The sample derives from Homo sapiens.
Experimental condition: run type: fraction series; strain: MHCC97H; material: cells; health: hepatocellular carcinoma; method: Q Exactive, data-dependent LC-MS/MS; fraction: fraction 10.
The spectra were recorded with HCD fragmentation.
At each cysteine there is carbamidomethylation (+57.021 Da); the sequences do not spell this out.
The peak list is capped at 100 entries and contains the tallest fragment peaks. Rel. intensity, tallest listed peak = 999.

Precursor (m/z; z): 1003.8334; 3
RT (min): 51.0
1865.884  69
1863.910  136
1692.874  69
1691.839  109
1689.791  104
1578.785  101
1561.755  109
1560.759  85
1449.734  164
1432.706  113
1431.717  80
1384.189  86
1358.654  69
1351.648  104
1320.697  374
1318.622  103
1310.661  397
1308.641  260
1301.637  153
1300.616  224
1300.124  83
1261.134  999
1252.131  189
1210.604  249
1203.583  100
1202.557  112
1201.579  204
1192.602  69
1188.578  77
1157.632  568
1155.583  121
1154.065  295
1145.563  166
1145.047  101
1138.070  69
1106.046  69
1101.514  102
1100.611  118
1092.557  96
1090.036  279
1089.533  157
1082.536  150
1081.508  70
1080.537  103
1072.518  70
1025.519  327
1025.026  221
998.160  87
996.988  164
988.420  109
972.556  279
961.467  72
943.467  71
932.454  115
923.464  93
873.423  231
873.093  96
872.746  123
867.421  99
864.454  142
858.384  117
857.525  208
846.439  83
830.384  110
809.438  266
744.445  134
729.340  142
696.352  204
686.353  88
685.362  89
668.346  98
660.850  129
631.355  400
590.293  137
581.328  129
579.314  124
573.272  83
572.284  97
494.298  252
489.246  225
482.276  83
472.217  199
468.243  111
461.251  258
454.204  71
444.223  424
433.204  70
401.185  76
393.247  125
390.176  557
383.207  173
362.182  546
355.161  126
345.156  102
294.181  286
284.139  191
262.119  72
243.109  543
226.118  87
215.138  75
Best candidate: AGNFVTLEEGKGDLEEYGQDLLHTVFK (99%)
Modified residues: none | Chemical formula: C135H205N33O45 | Share of listed intensity explained: 70% | Cleavages seen: 22 of 26 | Protein's organism: Homo sapiens | Neutral mass: 3008.478 Da | Order taken from the database: A1-N3, G10-K11, F26-K27
Fragment matches: 294.18 is y2, 393.25 is y3, 494.30 is y4, 631.36 is y5, 744.45 is y6, 857.53 is y7, 972.56 is y8, 1100.61 is y9, 1157.63 is y10, 579.31 is y10(2+), 1320.70 is y11, 660.85 is y11(2+), 1449.73 is y12, 1578.79 is y13, 1691.84 is y14, 846.44 is y14(2+), 1863.91 is y16, 932.45 is y16(2+), 1025.03 is y18(2+), 1089.53 is y19(2+), 1154.07 is y20(2+), 1210.60 is y21(2+), 1261.13 is y22(2+), 1310.66 is y23(2+), 1384.19 is y24(2+), 243.11 is b3, 390.18 is b4, 489.25 is b5, 590.29 is b6, 961.47 is b9, 1203.58 is b12, 1318.62 is b13, 1431.72 is b14, 1560.76 is b15, 1689.79 is b16, 1358.65 is b25(2+), 1432.71 is y12-NH3, 1561.76 is y13-NH3, 923.46 is y16-H2O(2+), 1080.54 is y19-H2O(2+), 1145.05 is y20-H2O(2+), 1145.56 is y20-NH3(2+), 1201.58 is y21-H2O(2+), 1252.13 is y22-H2O(2+), 1301.64 is y23-H2O(2+), 472.22 is b5-NH3, 572.28 is b6-H2O, 573.27 is b6-NH3, 685.36 is b7-H2O, 686.35 is b7-NH3, 943.47 is b9-H2O, 1300.62 is b13-H2O, 1300.12 is b24-H2O(2+), 362.18 is a4, 461.25 is a5, 998.16 is precursor-NH3(3+), 215.14 is int TL, 262.12 is int NF, 1025.52 is y18(2+) 13C, 1090.04 is y19(2+) 13C